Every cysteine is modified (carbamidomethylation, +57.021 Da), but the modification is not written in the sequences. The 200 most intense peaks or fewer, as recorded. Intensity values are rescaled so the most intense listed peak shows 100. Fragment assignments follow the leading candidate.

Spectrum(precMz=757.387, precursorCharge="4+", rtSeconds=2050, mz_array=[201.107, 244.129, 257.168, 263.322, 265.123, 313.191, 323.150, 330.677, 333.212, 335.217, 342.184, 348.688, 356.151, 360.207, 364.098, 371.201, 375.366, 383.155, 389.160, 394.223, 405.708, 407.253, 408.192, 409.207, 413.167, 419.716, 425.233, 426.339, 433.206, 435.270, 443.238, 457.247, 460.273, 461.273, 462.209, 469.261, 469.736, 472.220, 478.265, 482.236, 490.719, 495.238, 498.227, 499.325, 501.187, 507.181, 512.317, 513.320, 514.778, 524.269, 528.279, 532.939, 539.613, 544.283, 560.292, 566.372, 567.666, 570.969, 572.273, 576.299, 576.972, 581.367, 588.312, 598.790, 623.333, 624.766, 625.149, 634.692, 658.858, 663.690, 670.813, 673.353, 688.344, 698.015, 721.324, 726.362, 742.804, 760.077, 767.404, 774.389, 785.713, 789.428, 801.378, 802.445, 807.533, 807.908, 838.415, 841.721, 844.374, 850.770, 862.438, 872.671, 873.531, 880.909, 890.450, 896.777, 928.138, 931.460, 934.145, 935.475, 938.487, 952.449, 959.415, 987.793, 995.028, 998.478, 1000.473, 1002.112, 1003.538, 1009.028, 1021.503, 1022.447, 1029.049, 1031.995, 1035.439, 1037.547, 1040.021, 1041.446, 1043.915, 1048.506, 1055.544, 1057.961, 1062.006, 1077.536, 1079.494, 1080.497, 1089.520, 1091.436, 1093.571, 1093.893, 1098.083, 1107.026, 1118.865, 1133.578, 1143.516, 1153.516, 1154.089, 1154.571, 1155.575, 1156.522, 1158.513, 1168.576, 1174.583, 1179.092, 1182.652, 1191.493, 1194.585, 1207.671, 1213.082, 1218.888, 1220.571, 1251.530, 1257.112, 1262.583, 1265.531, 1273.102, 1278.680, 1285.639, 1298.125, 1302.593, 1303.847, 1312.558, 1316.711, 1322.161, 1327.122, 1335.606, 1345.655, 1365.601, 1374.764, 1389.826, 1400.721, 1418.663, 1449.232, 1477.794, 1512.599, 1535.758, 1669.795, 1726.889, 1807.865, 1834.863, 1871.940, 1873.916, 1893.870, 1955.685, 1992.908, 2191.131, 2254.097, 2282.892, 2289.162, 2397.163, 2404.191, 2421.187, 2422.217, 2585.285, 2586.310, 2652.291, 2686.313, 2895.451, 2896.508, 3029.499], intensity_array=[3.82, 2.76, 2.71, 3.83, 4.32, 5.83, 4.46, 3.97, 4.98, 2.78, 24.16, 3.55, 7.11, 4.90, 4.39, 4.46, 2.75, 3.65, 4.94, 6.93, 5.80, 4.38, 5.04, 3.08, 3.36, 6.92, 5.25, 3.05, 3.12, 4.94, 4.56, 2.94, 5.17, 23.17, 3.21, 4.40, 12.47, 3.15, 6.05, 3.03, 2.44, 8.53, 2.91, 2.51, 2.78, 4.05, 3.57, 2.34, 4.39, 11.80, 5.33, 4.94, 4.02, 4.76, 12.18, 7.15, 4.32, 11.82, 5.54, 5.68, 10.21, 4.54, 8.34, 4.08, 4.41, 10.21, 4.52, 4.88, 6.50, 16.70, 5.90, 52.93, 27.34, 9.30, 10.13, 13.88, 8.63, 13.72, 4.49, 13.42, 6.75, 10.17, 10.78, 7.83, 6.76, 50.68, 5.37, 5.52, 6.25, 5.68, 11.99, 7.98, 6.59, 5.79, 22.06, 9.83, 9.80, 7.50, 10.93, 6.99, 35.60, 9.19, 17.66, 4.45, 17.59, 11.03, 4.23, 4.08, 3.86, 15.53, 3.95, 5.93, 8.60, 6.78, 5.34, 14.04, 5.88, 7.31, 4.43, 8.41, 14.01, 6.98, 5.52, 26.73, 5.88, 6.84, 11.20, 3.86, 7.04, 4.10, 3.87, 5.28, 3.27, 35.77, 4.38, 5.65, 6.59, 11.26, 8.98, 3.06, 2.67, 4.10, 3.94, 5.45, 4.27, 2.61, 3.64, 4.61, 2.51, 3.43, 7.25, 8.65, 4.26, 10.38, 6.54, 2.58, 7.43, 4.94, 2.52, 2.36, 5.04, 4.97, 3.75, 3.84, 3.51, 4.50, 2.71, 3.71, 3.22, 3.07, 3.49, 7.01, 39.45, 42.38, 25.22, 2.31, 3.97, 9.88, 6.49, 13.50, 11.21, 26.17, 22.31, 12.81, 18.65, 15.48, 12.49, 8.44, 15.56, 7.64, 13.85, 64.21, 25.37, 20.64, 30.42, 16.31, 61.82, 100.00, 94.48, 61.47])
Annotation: 333.21 (y3) | 461.27 (y4) | 576.30 (y5) | 673.35 (y6) | 774.39 (y7) | 1133.58 (y10) | 807.91 (y14 2+) | 2421.19 (y21) | 2895.45 (y25) | 342.18 (b3) | 443.24 (b4) | 721.32 (b6) | 2289.16 (y20-NH3) | 2404.19 (y21-NH3) | 1022.45 (b9-NH3) | 1168.58 (b20-H2O 2+) | 201.11 (a2) | 482.24 (internal HTDK)
Candidates, best first:
  MPITYDNGFLFIHTDKPVYTPDQSVK - probable
Modified residues: none
Molecular formula: C140H208N32O41S
Calculated mass: 3025.4895 Da
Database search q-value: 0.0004
Protein match: Complement C5 (C5, P01031)
Protein positions: 117-142
Measured neutral mass: 3025.519 Da
Stretches of unproven order: P2-I3, N7-I12, H13-K16, P17-Y19, S24-K26

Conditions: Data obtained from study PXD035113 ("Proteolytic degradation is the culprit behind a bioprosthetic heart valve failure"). The specimen is from Homo sapiens. Leaflet tissue homogenised in T-PER with protease inhibitors, acetone precipitation, urea, DTT/iodoacetamide, trypsin digestion, C18 ZipTip desalting; nanoUHPLC C18 (Bruker Fifteen column), timsTOF Pro DDA-PASEF, positive mode. Proteins were subjected to digestion with trypsin.